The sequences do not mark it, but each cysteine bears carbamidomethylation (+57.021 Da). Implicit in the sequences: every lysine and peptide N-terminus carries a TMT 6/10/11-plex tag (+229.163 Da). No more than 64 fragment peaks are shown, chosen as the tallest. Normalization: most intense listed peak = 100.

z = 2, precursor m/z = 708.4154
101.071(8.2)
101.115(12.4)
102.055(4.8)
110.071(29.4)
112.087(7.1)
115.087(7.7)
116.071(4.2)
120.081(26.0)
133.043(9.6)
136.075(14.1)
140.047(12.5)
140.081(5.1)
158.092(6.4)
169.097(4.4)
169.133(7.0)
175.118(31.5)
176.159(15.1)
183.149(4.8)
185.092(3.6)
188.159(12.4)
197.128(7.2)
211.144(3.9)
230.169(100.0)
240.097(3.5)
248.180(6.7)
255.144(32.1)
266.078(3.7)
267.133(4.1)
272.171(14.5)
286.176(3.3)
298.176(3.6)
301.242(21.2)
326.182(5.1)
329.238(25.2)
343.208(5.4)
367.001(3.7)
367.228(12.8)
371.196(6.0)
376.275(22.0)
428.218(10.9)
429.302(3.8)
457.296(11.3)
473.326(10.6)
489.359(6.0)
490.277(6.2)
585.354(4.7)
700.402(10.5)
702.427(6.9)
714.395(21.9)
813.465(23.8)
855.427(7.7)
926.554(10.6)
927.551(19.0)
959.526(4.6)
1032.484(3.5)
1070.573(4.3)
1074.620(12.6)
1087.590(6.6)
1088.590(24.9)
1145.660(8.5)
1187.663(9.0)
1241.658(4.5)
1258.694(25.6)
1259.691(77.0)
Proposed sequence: VQQEVIFAPR (prob. 0.99)
Mods: only the fixed ones
Molecular formula: C62[13C]4H107N16[15N]O17
Theoretical neutral mass: 1414.8135 Da
Precursor mass error: +1.9 ppm
Bond coverage: 9 of 9
Order taken from the database: none
Annotated peaks:
101.071(8.2) <Q immonium>
101.115(12.4) <?>
102.055(4.8) <E immonium>
110.071(29.4) <?>
112.087(7.1) <R-NH3 immonium>
115.087(7.7) <?>
116.071(4.2) <?>
120.081(26.0) <F immonium>
133.043(9.6) <?>
136.075(14.1) <?>
140.047(12.5) <?>
140.081(5.1) <?>
158.092(6.4) <y1-NH3+>
169.097(4.4) <?>
169.133(7.0) <?>
175.118(31.5) <y1+>
176.159(15.1) <?>
183.149(4.8) <?>
185.092(3.6) <?>
188.159(12.4) <?>
197.128(7.2) <?>
211.144(3.9) <?>
230.169(100.0) <cleaved tag>
240.097(3.5) <?>
248.180(6.7) <?>
255.144(32.1) <y2-NH3+>
266.078(3.7) <?>
267.133(4.1) <?>
272.171(14.5) <y2+>
286.176(3.3) <?>
298.176(3.6) <?>
301.242(21.2) <a1+>
326.182(5.1) <y3-NH3+>
329.238(25.2) <b1+>
343.208(5.4) <y3+>
367.001(3.7) <?>
367.228(12.8) <?>
371.196(6.0) <?>
376.275(22.0) <?>
428.218(10.9) <?>
429.302(3.8) <a2+>
457.296(11.3) <b2+>
473.326(10.6) <?>
489.359(6.0) <?>
490.277(6.2) <y4+>
585.354(4.7) <b3+>
700.402(10.5) <?>
702.427(6.9) <y6+>
714.395(21.9) <b4+>
813.465(23.8) <b5+>
855.427(7.7) <?>
926.554(10.6) <b6+>
927.551(19.0) <?>
959.526(4.6) <y8+>
1032.484(3.5) <?>
1070.573(4.3) <?>
1074.620(12.6) <?>
1087.590(6.6) <y9+>
1088.590(24.9) <?>
1145.660(8.5) <?>
1187.663(9.0) <?>
1241.658(4.5) <?>
1258.694(25.6) <?>
1259.691(77.0) <?>

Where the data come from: The material is from Nematostella vectensis. Sample details: material: decellularized mesoglea (extracellular matrix). The protease used was trypsin. Source instrument: Q Exactive.